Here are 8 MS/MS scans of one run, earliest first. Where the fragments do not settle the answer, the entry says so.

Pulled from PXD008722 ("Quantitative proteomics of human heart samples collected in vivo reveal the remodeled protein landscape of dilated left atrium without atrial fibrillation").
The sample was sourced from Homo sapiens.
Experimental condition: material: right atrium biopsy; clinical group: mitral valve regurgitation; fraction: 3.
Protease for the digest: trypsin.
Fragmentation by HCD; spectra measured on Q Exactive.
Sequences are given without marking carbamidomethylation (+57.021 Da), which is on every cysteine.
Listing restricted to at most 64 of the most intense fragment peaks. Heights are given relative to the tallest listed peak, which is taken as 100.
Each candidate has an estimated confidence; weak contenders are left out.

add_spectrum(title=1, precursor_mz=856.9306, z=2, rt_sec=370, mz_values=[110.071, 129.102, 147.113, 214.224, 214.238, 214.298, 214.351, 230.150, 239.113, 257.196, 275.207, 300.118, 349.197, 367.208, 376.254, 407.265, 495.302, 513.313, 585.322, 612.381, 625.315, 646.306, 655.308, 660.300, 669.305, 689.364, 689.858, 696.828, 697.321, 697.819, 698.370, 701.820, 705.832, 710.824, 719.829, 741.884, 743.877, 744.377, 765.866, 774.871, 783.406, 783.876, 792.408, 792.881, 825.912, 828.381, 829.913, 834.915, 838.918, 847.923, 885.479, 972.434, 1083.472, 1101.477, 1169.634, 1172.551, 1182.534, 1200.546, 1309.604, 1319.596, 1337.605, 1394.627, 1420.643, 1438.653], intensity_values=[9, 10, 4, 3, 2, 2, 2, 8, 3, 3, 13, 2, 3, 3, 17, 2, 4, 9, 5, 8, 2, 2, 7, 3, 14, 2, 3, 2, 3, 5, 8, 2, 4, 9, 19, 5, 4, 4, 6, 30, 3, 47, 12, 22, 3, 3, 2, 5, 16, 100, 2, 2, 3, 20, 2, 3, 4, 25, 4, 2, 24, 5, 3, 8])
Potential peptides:
1. ETSPEQRGSEVHTKK [0.99]
Calculated mass: 1711.8489 Da
Error: -1.3 ppm
Bond coverage: 11 of 14
Protein: Desmin (DES, P17661)
Annotated peaks: p-H2O²⁺ 847.923 | b(14)²⁺ 783.876 | b(14)-H2O²⁺ 774.871 | b(11) 1200.546 | b(12) 1337.605 | b(10) 1101.477 | b(13)²⁺ 719.829 | y(3) 376.254 | b(12)²⁺ 669.305 | y(2) 275.207 | y(14)²⁺ 792.408 | y(1)-H2O 129.102 | y(4) 513.313 | imm. H 110.071 | b(13)-H2O²⁺ 710.824 | y(12)²⁺ 698.370 | b(13) 1438.653 | y(5) 612.381 | TK internal 230.150 | y(10)²⁺ 585.322 | y(13)²⁺ 741.884 | b(11)-H2O 1182.534 | y(1) 147.113 | a(12) 1309.604 | y(4)-H2O 495.302 | b(13)-H2O 1420.643 | b(12)-H2O²⁺ 660.300 | HT internal 239.113 | HTK internal 367.208 | y(2)-H2O 257.196 | a(11) 1172.551 | HTK-H2O internal 349.197 | b(7) 828.381 | y(14)-H2O²⁺ 783.406 | b(10)-H2O 1083.472 | y(12)-NH3²⁺ 689.858 | y(8) 885.479 | b(12)-H2O 1319.596 | b(9) 972.434 | b(3)-H2O 300.118 | y(10) 1169.634 | y(12)-H2O²⁺ 689.364

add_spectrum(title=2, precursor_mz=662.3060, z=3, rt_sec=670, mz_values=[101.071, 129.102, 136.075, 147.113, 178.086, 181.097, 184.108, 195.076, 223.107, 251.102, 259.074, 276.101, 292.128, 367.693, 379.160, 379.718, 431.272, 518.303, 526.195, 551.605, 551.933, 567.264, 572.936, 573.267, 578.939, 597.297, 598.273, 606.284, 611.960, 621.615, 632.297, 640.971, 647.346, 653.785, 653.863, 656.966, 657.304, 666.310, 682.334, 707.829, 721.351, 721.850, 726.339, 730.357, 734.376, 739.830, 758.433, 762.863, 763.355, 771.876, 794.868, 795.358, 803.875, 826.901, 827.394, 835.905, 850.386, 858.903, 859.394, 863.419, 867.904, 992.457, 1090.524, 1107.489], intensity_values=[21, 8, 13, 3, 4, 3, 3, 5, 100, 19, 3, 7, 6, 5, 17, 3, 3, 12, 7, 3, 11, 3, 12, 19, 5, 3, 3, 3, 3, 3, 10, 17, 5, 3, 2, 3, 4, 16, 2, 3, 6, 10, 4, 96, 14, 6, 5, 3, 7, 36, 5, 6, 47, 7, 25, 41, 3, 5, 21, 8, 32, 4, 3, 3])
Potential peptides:
1. SYQM(ox)PVRDEESESQRK [0.99]
Calculated mass: 1983.8956 Da
Error: +0.3 ppm
Bond coverage: 12 of 15
Protein: Protein phosphatase 1 regulatory subunit 12C (PPP1R12C, Q9BZL4)
Annotated peaks: a(2) 223.107 | y(12)²⁺ 730.357 | y(13)²⁺ 803.875 | y(14)-CH4SO²⁺ 835.905 | y(13)-CH4SO²⁺ 771.876 | y(14)²⁺ 867.904 | imm. Q 101.071 | y(14)-NH3²⁺ 859.394 | b(2) 251.102 | b(3) 379.160 | p-CH4SO³⁺ 640.971 | y(6) 734.376 | imm. Y 136.075 | y(4) 518.303 | y(10)²⁺ 632.297 | y(12)-NH3²⁺ 721.850 | y(1)-H2O 129.102 | y(7) 863.419 | QM(ox) internal 276.101 | b(4) 526.195 | y(12)-H2O²⁺ 721.351 | y(13)-NH3²⁺ 795.358 | YQ internal 292.128 | y(5) 647.346 | y(14)-H2O²⁺ 858.903 | y(6)²⁺ 367.693 | y(14)³⁺ 578.939 | y(13)-H2O²⁺ 794.868 | PVRDEE internal 726.339 | y(8) 992.457 | PVRDE internal 597.297 | y(9) 1107.489 | y(3) 431.272 | y(1) 147.113

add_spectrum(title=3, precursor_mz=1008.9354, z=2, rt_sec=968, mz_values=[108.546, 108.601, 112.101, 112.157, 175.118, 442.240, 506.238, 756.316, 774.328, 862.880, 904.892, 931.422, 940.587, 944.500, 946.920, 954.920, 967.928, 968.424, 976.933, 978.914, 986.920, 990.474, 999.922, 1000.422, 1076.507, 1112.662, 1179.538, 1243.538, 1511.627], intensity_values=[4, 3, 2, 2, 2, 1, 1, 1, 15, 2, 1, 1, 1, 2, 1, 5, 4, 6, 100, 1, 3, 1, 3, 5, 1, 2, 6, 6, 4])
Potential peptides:
1. TTM(ox)RPQSFYDGSHSCAR [0.60]
Annotated peaks: p-CH4SO²⁺ 976.933 | y(7) 774.328 | b(10)-CH4SO 1179.538 | b(10) 1243.538 | p-NH3²⁺ 1000.422 | y(13) 1511.627 | p-H2O²⁺ 999.922 | y(1) 175.118 | y(13)²⁺ 756.316 | b(4)-CH4SO 442.240 | b(4) 506.238

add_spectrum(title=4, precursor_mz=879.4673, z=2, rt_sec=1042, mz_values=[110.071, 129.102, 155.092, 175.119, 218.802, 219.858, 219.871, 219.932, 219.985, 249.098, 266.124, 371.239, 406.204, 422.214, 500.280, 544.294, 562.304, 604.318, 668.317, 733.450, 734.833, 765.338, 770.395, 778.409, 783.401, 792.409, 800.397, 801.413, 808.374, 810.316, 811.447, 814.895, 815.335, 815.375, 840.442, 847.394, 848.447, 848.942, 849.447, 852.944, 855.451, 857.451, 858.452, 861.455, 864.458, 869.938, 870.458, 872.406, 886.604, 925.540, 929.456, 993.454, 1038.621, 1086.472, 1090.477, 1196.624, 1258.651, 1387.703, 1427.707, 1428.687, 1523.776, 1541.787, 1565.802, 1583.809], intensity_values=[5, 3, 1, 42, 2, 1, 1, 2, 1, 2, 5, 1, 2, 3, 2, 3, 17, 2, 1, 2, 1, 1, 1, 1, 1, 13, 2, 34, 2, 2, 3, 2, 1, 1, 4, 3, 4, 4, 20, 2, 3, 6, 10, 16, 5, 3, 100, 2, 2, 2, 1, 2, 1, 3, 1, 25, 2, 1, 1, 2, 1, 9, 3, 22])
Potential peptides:
1. TLREAGPSVAVDSSGRR [0.90]
Calculated mass: 1756.9180 Da
Error: +1.2 ppm
Bond coverage: 5 of 16
Protein: Plakophilin-2 (PKP2, Q99959)
Annotated peaks: p-H2O²⁺ 870.458 | y(1) 175.119 | b(12) 1196.624 | b(16) 1583.809 | y(5) 562.304 | b(16)²⁺ 792.409 | y(5)-H2O 544.294 | b(16)-H2O 1565.802 | b(4) 500.280 | y(13) 1258.651 | b(3) 371.239 | b(15) 1427.707 | b(16)-H2O²⁺ 783.401

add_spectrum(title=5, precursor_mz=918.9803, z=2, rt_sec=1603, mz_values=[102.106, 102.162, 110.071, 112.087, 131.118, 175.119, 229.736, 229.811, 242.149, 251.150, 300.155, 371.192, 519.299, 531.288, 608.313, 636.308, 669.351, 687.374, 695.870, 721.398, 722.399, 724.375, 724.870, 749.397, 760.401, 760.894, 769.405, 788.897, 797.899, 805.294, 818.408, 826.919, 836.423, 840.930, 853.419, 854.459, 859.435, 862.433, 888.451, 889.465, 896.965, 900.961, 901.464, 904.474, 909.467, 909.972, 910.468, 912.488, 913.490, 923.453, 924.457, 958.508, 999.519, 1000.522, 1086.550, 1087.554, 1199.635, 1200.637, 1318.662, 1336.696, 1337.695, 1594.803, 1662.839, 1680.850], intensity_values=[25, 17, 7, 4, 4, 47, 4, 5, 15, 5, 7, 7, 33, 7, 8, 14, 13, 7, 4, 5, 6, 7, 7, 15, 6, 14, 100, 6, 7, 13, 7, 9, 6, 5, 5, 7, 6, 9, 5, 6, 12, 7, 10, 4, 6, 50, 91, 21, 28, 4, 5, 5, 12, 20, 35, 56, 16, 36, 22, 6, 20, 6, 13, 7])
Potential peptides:
1. IADFSTNLVNKDSTRR [0.90]
Calculated mass: 1835.9490 Da
Error: -1.6 ppm
Bond coverage: 6 of 15
Protein: Titin (TTN, Q8WZ42)
Annotated peaks: y(13)²⁺ 769.405 | p-NH3²⁺ 910.468 | p-H2O²⁺ 909.972 | y(1) 175.119 | y(4) 519.299 | b(12) 1318.662 | y(13)-NH3²⁺ 760.894 | b(15) 1662.839 | b(8) 862.433 | y(14)²⁺ 826.919 | y(14)-NH3²⁺ 818.408 | b(3) 300.155 | y(13)-H2O²⁺ 760.401 | y(7)-NH3 859.435 | y(8)-NH3 958.508 | y(12)²⁺ 695.870 | imm. R-NH3 112.087

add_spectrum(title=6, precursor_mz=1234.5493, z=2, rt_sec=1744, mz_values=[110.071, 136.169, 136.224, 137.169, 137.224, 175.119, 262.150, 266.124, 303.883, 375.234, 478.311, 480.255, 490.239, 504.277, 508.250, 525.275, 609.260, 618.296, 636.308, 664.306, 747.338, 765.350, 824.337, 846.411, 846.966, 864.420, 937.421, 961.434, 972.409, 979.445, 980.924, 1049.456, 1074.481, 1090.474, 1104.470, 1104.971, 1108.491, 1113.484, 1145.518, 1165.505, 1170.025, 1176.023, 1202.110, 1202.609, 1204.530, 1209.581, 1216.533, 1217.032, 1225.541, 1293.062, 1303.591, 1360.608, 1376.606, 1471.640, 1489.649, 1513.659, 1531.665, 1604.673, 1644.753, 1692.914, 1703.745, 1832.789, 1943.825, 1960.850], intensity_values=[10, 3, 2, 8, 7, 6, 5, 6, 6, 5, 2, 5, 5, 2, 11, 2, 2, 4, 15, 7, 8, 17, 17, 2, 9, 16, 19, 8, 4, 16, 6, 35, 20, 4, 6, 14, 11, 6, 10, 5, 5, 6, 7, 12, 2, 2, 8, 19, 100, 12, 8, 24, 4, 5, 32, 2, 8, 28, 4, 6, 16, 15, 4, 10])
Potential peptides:
1. ELQHQEVDEGGTAHLCCELSR [0.99]
Calculated mass: 2467.0856 Da
Error: -0.6 ppm
Bond coverage: 19 of 20
Protein: Obscurin (OBSCN, Q5VST9)
Annotated peaks: p-H2O²⁺ 1225.541 | y(18)²⁺ 1049.456 | y(13) 1489.649 | y(14) 1604.673 | y(12) 1360.608 | y(8) 1074.481 | y(7) 937.421 | y(6) 824.337 | b(6) 765.350 | b(8) 979.445 | b(7) 864.420 | y(15) 1703.745 | y(16) 1832.789 | b(5) 636.308 | y(19)-NH3²⁺ 1104.971 | b(4) 508.250 | b(9) 1108.491 | y(9) 1145.518 | y(17) 1960.850 | imm. H 110.071 | b(14) 1531.665 | b(8)-H2O 961.434 | b(6)-H2O 747.338 | y(11) 1303.591 | y(5) 664.306 | y(1) 175.119 | y(19)²⁺ 1113.484 | y(19)-H2O²⁺ 1104.470 | QH internal 266.124 | y(17)²⁺ 980.924 | a(4) 480.255 | y(2) 262.150 | y(3) 375.234 | b(4)-H2O 490.239 | y(13)-H2O 1471.640 | b(10) 1165.505 | y(20)²⁺ 1170.025 | b(5)-H2O 618.296 | y(17)-NH3²⁺ 972.409 | b(15) 1644.753 | y(17)-NH3 1943.825 | b(13)-H2O 1376.606 | b(9)-H2O 1090.474 | y(4) 504.277 | b(11)-H2O 1204.530 | b(7)-H2O 846.411 | b(14)-H2O 1513.659

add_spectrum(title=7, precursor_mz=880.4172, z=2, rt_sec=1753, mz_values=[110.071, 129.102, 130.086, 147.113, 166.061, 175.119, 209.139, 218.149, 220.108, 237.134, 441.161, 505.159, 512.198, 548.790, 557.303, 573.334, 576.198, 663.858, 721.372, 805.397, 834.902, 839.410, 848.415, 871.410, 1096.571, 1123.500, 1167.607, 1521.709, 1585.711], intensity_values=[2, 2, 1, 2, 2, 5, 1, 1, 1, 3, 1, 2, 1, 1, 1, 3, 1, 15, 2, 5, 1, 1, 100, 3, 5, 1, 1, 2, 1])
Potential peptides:
1. (ac)-M(ox)EDAAAPGRTEGVLER [0.90]
Calculated mass: 1758.8207 Da
Error: -0.5 ppm
Bond coverage: 7 of 15
Protein: Uncharacterized protein C1orf50 (C1orf50, Q9BV19)
Annotated peaks: p-CH4SO²⁺ 848.415 | y(13)²⁺ 663.858 | y(10)-NH3 1096.571 | y(1) 175.119 | p-H2O²⁺ 871.410 | y(5) 573.334 | y(14)²⁺ 721.372 | b(4) 505.159 | b(15)-CH4SO 1521.709 | b(5)-CH4SO 512.198 | b(4)-CH4SO 441.161 | y(11)-NH3 1167.607 | b(11)-CH4SO 1123.500 | y(10)²⁺ 557.303 | b(15) 1585.711 | y(10)-NH3²⁺ 548.790 | b(5) 576.198

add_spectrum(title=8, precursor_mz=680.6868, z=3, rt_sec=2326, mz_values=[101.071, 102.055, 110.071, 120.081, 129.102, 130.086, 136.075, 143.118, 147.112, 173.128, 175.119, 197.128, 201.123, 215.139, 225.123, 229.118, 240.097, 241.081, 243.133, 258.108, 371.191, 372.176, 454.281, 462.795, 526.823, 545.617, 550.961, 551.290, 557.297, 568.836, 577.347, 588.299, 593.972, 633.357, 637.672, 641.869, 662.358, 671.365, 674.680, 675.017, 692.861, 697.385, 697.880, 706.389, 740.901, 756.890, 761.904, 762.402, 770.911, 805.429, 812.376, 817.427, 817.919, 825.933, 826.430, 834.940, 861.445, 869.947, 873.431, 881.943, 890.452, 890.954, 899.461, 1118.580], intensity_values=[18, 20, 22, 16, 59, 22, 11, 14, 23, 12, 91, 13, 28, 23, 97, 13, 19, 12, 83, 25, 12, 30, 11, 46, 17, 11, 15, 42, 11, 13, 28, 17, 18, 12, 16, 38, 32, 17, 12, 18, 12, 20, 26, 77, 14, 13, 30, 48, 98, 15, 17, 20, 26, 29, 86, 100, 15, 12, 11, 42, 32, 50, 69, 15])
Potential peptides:
1. (ac)-SLEQEEETQPGRLLGRR [0.99]
Calculated mass: 2039.0396 Da
Error: -0.5 ppm
Bond coverage: 10 of 16
Protein: Sideroflexin-4 (SFXN4, Q6P4A7)
Annotated peaks: y(14)²⁺ 834.940 | y(13)²⁺ 770.911 | b(2)-H2O 225.123 | y(1) 175.119 | y(14)-NH3²⁺ 826.430 | b(2) 243.133 | y(12)²⁺ 706.389 | y(15)²⁺ 899.461 | y(15)-NH3²⁺ 890.954 | y(13)-NH3²⁺ 762.402 | y(8)²⁺ 462.795 | y(11)²⁺ 641.869 | y(15)-H2O²⁺ 890.452 | b(3) 372.176 | y(13)-H2O²⁺ 761.904 | y(14)-H2O²⁺ 825.933 | y(10)²⁺ 577.347 | y(12)-NH3²⁺ 697.880 | EQ internal 258.108 | a(2) 215.139 | a(1) 102.055 | y(12)-H2O²⁺ 697.385 | EQ-H2O internal 240.097 | p-H2O³⁺ 13C 675.017 | imm. Q 101.071 | y(9)²⁺ 526.823 | y(16)³⁺ 637.672 | y(10)-NH3²⁺ 568.836 | y(11)-NH3²⁺ 633.357 | LEQ internal 371.191 | p-H2O³⁺ 674.680 | y(8)-NH3²⁺ 454.281